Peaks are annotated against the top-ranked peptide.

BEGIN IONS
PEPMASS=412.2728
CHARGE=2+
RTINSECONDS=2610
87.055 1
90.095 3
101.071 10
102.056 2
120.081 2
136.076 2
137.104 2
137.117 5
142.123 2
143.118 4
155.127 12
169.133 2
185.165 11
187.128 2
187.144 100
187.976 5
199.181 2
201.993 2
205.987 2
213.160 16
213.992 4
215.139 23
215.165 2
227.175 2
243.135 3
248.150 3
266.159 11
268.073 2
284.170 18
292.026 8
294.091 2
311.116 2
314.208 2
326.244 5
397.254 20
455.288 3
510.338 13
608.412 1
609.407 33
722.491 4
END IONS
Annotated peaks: 155.127 [y1 +K[Label:13C(6)15N(2)]] | 284.170 [y2 +E] | 397.254 [y3 +I] | 510.338 [y4 +I] | 609.407 [y5 +V] | 722.491 [y6 +L] | 215.139 [b2 +TL] | 314.208 [b3 +V] | 137.117 [y1-H2O] | 266.159 [y2-H2O] | 187.144 [a2] | 185.165 [int LV-CO] | 199.181 [int II-CO] | 213.160 [int LV] | 227.175 [int II] | 243.135 [int IE] | 326.244 [int LVI] | 455.288 [int VIIE] | 102.056 [Imm-E]
Candidate sequences: {"TLVIIEK[Label:13C(6)15N(2)]": "99%"}
Chemical formula: C32[13C]6H70N6[15N]2O11
Monoisotopic mass: 822.5306 Da
Precursor error: +0.5 ppm
Cleavages seen: 6 of 6
Source protein: Protein PAT1 homolog 1 (PATL1, Q86TB9)
Position in protein: 522-528
Precursor neutral mass: 822.531 Da

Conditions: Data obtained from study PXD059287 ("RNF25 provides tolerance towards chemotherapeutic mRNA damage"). The specimen is from Homo sapiens. The proteins underwent trypsin digestion. Spectra were acquired by HCD fragmentation; the instrument was Q Exactive Plus.